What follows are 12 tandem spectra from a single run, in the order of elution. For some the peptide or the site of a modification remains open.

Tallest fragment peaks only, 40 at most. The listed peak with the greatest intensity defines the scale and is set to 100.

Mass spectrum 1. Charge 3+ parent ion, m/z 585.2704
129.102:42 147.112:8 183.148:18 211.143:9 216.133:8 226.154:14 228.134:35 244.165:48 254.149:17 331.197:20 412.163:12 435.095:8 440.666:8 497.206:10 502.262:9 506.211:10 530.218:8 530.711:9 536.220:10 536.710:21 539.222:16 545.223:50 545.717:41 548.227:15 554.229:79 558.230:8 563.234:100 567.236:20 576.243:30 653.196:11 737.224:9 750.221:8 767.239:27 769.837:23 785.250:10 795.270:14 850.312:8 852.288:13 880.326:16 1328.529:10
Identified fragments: 129.102 -> y1-18; 147.112 -> y1; 216.133 -> b2; 769.837 -> y13^2; 1328.529 -> y11
Hits:
1. SKPIEMDSDMTDKEK (55%)

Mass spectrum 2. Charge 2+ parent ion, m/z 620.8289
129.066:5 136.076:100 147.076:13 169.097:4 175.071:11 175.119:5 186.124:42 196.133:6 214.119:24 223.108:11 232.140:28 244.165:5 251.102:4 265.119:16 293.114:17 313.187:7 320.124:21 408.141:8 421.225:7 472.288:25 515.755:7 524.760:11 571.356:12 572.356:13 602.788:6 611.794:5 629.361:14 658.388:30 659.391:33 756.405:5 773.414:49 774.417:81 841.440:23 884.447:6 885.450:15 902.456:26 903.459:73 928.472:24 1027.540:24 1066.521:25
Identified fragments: 186.124 -> a2; 214.119 -> b2; 313.187 -> b3; 421.225 -> y8^2; 629.361 -> y6; 841.440 -> y8; 928.472 -> y9; 1027.540 -> y10
Hits:
1. NVVSPDGPNTLK (80%)

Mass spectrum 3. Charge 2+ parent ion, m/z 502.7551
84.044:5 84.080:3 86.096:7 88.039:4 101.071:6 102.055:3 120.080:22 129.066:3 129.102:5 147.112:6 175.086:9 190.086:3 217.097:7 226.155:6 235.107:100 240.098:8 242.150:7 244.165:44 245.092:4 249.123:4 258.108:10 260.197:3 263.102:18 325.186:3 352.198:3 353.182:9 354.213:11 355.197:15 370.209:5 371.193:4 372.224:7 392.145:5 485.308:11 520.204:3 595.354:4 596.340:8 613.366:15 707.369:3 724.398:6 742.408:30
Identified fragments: 84.044 -> imm E-18; 84.080 -> imm K-17; 86.096 -> imm L/I; 88.039 -> a1; 101.071 -> imm Q; 102.055 -> imm E; 120.080 -> imm F; 129.102 -> y1-18; 147.112 -> y1; 226.155 -> y2-18; 235.107 -> a2; 240.098 -> int EQ-18; 242.150 -> int QI; 244.165 -> y2; 245.092 -> b2-18; 258.108 -> int EQ; 263.102 -> b2; 353.182 -> int EQI-18; 354.213 -> y3-18; 355.197 -> y3-17; 370.209 -> int QIQ; 371.193 -> int EQI; 372.224 -> y3; 392.145 -> b3; 485.308 -> y4; 520.204 -> b4; 596.340 -> y5-17; 613.366 -> y5; 724.398 -> y6-18; 742.408 -> y6
Hits:
1. DFEQIQPK (99%)
PTMs: none
Monoisotopic mass: 1003.4975 Da

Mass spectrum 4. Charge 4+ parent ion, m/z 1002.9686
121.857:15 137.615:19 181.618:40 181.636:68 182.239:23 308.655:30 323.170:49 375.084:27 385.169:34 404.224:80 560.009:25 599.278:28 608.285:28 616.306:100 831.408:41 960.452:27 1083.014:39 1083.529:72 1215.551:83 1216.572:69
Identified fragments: 308.655 -> y6^2; 323.170 -> int PPQ; 385.169 -> int SPAE; 404.224 -> y4; 599.278 -> y6-17; 608.285 -> y12^2; 616.306 -> y6; 831.408 -> y8; 960.452 -> y9; 1083.014 -> y21^2; 1215.551 -> y12
Hits:
1. ALSPAESQTEDQTQTQEPPQPTTVQTPTGESQPN[Deamidated]GTAR (60%)

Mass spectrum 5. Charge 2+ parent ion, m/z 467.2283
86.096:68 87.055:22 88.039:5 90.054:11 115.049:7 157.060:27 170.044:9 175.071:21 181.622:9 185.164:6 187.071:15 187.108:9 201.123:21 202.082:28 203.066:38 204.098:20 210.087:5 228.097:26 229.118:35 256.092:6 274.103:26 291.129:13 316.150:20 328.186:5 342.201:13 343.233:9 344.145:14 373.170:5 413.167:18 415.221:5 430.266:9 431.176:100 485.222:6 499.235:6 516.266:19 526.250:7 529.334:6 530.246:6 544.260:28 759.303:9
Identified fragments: 86.096 -> imm L/I; 87.055 -> imm N; 88.039 -> imm D; 90.054 -> y1; 175.071 -> a2; 187.071 -> y2-17; 187.108 -> int VS; 201.123 -> int DL-28; 202.082 -> int SN; 203.066 -> b2; 204.098 -> y2; 229.118 -> int DL; 274.103 -> y3-17; 291.129 -> y3; 316.150 -> b3; 328.186 -> int DIV; 342.201 -> int LDI; 344.145 -> int DLD; 373.170 -> y4-17; 413.167 -> b4-18; 415.221 -> int DIVS; 431.176 -> b4; 516.266 -> a5; 526.250 -> b5-18; 544.260 -> b5
Hits:
1. SDLDIVSNA (99%)
PTMs: none
Monoisotopic mass: 932.4451 Da

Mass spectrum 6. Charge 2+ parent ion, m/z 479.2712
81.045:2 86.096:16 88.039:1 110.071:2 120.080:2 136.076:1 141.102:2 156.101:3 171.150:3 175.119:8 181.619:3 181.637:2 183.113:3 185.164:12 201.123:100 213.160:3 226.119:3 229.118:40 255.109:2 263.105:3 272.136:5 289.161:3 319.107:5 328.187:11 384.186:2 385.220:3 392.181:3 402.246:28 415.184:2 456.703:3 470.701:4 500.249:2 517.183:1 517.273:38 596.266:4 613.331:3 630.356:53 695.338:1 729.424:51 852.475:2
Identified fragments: 86.096 -> imm L/I; 88.039 -> a1; 175.119 -> y1; 185.164 -> int IV-28; 201.123 -> a2; 213.160 -> int IV; 229.118 -> b2; 272.136 -> y2-17; 289.161 -> y2; 328.187 -> b3; 385.220 -> y3-17; 402.246 -> y3; 500.249 -> y4-17; 517.273 -> y4; 613.331 -> y5-17; 630.356 -> y5; 729.424 -> y6
Hits:
1. DIVIDINR (99%)
PTMs: none
Monoisotopic mass: 956.5291 Da

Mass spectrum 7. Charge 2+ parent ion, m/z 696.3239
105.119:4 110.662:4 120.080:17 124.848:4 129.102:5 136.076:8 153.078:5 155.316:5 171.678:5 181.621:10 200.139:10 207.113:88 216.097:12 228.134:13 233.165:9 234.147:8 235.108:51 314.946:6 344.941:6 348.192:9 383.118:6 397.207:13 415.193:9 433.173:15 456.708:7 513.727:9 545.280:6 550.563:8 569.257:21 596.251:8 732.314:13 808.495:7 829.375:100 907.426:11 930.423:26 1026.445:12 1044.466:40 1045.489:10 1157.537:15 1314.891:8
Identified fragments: 120.080 -> imm F; 129.102 -> y1-18; 136.076 -> imm Y; 200.139 -> int IN-28; 207.113 -> a2; 216.097 -> int NT; 228.134 -> int IN; 234.147 -> y2; 235.108 -> b2; 348.192 -> b3; 397.207 -> y3; 415.193 -> y7^2; 433.173 -> int PYGD; 456.708 -> y8-18^2; 513.727 -> y9-18^2; 545.280 -> b5-18; 569.257 -> y5; 732.314 -> y6; 829.375 -> y7; 930.423 -> y8; 1026.445 -> y9-18; 1044.466 -> y9; 1157.537 -> y10
Hits:
1. SFINTPYGDYSK (99%)
PTMs: none
Monoisotopic mass: 1390.6405 Da

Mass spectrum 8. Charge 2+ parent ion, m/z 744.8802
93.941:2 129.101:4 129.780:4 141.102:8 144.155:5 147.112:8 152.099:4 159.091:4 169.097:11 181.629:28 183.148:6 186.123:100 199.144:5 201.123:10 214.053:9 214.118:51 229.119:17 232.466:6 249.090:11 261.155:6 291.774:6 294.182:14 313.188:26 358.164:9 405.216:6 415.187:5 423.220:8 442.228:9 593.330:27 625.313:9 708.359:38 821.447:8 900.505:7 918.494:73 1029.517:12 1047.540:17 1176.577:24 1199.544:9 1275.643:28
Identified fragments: 129.101 -> y1-18; 147.112 -> y1; 186.123 -> a2; 199.144 -> int VV; 201.123 -> int VE-28; 214.118 -> b2; 229.119 -> int VE; 294.182 -> y2; 313.188 -> b3; 358.164 -> int VEE; 405.216 -> y3-18; 423.220 -> y3; 442.228 -> b4; 593.330 -> y5; 708.359 -> y6; 821.447 -> y7; 918.494 -> y8; 1029.517 -> y9-18; 1047.540 -> y9; 1176.577 -> y10; 1275.643 -> y11
Hits:
1. NVVEEPLN[Deamidated]GIEFK (99%)
PTMs: deamidation on N8
Monoisotopic mass: 1487.7508 Da

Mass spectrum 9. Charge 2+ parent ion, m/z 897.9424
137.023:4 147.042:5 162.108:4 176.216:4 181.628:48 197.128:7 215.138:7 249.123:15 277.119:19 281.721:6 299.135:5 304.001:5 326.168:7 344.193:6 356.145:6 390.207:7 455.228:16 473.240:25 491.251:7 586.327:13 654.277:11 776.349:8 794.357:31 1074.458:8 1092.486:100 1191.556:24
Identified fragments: 197.128 -> int VP; 215.138 -> int LT; 249.123 -> a2; 277.119 -> b2; 299.135 -> int PSN; 356.145 -> int PEE; 390.207 -> b3; 473.240 -> b4-18; 491.251 -> b4; 586.327 -> b5-18; 654.277 -> int PSNPEE; 776.349 -> y6-18; 794.357 -> y6; 1092.486 -> y9; 1191.556 -> y10
Hits:
1. EFLTLVPSNPEEYEK (90%)
PTMs: none
Monoisotopic mass: 1793.8723 Da

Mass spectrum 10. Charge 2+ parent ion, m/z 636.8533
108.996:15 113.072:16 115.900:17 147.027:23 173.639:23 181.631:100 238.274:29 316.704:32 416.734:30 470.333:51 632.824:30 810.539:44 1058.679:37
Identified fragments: 470.333 -> y4; 810.539 -> y7
Hits:
1. M[Oxidation]WELVQPLLK (50%)
2. MW[Oxidation]ELVQPLLK (10%)
These differ only in where the modification sits.

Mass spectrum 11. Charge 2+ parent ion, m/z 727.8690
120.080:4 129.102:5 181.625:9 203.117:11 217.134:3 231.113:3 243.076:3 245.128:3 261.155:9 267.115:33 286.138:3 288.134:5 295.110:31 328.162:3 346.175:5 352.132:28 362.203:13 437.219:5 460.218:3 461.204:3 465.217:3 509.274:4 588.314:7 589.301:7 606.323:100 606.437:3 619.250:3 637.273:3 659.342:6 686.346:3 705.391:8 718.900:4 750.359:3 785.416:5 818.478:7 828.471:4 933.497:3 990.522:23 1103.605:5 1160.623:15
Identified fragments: 120.080 -> imm F; 129.102 -> y1-18; 217.134 -> int PF-28; 231.113 -> b2-64; 245.128 -> int PF; 261.155 -> y2; 267.115 -> a2; 286.138 -> int LGD; 288.134 -> b3-64; 295.110 -> b2; 328.162 -> int PFT-18; 346.175 -> int PFT; 352.132 -> b3; 362.203 -> y3; 437.219 -> a4; 460.218 -> int PFTN; 465.217 -> b4; 509.274 -> y4; 588.314 -> y5-18; 589.301 -> y5-17; 606.323 -> y5; 619.250 -> b6-18; 686.346 -> b7-64; 705.391 -> y6; 785.416 -> b8-64; 818.478 -> y7; 933.497 -> y8; 990.522 -> y9; 1103.605 -> y10; 1160.623 -> y11
Hits:
1. M[Oxidation]FGLGDLVPFTNK (99%)
PTMs: oxidation on M1
Monoisotopic mass: 1453.7275 Da

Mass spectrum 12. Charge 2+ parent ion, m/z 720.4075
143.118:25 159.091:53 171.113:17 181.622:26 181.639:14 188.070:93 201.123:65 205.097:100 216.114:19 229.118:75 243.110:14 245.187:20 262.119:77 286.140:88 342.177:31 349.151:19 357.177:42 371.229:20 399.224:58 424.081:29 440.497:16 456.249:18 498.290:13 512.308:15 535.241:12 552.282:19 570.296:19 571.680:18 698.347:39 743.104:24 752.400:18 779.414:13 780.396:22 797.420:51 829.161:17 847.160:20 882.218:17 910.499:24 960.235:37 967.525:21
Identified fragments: 201.123 -> a2; 229.118 -> b2; 245.187 -> y2; 286.140 -> int GID; 342.177 -> int QVN; 357.177 -> b3; 399.224 -> int IGID; 456.249 -> b4; 512.308 -> y5-18; 552.282 -> b5-18; 570.296 -> b5; 698.347 -> b6; 779.414 -> b7-18; 780.396 -> b7-17; 797.420 -> b7; 910.499 -> b8; 967.525 -> b9
Hits:
1. LDQVNQVIGIDLL (99%)
PTMs: none
Monoisotopic mass: 1438.8031 Da

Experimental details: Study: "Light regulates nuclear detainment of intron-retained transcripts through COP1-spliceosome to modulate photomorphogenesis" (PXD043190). The sample under study is from Arabidopsis thaliana. The sample: genotype: DCS1 overexpression (YFP tag); treatment: immunoprecipitation bait DCS1 (YFP tag). Proteolysis was carried out with trypsin. For these measurements the instrument was Orbitrap Fusion and fragmentation was done by HCD.